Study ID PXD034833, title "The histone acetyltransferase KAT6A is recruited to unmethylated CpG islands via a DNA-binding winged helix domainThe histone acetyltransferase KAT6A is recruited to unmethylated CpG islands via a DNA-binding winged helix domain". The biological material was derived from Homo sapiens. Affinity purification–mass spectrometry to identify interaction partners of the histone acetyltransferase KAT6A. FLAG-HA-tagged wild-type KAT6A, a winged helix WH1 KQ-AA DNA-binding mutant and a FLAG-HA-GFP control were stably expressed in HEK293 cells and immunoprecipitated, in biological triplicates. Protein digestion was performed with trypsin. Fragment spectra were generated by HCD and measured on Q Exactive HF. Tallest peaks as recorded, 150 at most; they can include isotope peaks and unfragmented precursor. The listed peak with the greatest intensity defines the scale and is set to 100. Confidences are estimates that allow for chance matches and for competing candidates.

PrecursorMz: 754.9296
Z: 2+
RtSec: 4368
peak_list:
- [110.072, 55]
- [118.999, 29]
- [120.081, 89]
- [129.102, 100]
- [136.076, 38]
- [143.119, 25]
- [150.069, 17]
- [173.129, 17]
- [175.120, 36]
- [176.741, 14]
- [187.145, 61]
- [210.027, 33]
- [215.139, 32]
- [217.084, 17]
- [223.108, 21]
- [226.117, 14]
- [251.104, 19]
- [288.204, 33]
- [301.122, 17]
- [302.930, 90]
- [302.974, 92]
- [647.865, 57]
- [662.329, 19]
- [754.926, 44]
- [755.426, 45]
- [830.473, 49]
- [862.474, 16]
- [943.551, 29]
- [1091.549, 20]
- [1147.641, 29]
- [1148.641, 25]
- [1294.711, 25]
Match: TLFGFLGKIDELR, probability 99%
Formula: C71H113N17O19 | Intensity explained: 46% | From protein: Serine/arginine-rich splicing factor 11 (SRSF11, Q05519) | Protein positions: 51-63 | Measured neutral mass: 1507.845 Da | Order not shown by the fragments: T1-L2, G4-F5, G7-E11
Labelled peaks: imm. F at 120.08, y1 at 175.12, a2 at 187.15, b2 at 215.14, y2 at 288.20, y11++ at 647.87, prec++ at 754.93, prec++ isotope at 755.43, y7 at 830.47, y8 at 943.55, y10 at 1147.64, y10 isotope at 1148.64, y11 at 1294.71